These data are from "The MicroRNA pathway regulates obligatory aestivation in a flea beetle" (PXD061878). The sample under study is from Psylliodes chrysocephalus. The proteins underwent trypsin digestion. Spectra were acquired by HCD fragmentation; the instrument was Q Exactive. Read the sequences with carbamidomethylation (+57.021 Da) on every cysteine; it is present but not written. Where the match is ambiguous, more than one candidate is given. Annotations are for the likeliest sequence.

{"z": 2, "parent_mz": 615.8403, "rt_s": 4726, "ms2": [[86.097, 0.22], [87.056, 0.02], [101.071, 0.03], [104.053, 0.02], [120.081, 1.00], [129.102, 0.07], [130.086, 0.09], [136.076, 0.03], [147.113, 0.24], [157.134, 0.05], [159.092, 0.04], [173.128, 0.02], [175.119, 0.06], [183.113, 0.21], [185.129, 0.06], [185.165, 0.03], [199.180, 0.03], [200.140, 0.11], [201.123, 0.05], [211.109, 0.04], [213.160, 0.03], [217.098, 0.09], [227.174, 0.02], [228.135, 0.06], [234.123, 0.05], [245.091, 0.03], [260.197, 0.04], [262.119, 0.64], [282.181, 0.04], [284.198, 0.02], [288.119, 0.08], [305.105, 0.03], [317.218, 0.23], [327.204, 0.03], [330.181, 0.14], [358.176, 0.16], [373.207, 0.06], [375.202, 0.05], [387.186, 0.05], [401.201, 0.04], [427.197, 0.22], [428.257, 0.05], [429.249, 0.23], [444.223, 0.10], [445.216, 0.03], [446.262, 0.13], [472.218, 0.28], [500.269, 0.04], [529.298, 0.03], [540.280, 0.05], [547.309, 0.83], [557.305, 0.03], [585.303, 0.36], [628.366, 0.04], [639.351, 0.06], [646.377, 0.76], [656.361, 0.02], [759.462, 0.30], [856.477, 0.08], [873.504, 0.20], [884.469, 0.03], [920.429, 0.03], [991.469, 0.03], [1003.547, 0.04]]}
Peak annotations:
86.097: immonium L/I
87.056: immonium N
101.071: immonium Q
120.081: immonium F
129.102: y1-H2O
130.086: y1-NH3
147.113: y1
173.128: VT-CO internal
183.113: a2
185.165: LV-CO internal
200.140: NL-CO internal
201.123: VT internal
211.109: b2
213.160: LV internal
228.135: NL internal
234.123: FN-CO internal
260.197: y2
262.119: FN internal
288.119: TEG internal
317.218: y3
327.204: NLV internal
330.181: a3
358.176: b3
375.202: FNL internal
387.186: VTEG internal
401.201: TEGI internal
444.223: a4
446.262: y4
472.218: b4
529.298: y5-H2O
547.309: y5
557.305: a5
585.303: b5
628.366: y6-H2O
646.377: y6
759.462: y7
856.477: y8-NH3
873.504: y8
1003.547: y9-NH3
Best hit: [Gln->pyro-Glu]-QVFNLVTEGIK
How sure: 0.99
Other contenders: -
Modifications: cyclisation to pyroglutamate on the N-terminus | Chemical formula: C57H91N13O17 | Calculated monoisotopic mass: 1229.6656 Da | Error: +0.4 ppm | Explained intensity: 83% | Bonds covered: 9 of 10 | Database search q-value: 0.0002 | Source protein: Fatty acid synthase (PSYICH_LOCUS15116, A0A9P0DBQ1) | Location: 1700-1710 | Species: Psylliodes chrysocephalus | Measured neutral mass: 1229.666 Da | Residues whose order the peaks leave open: Q1-V2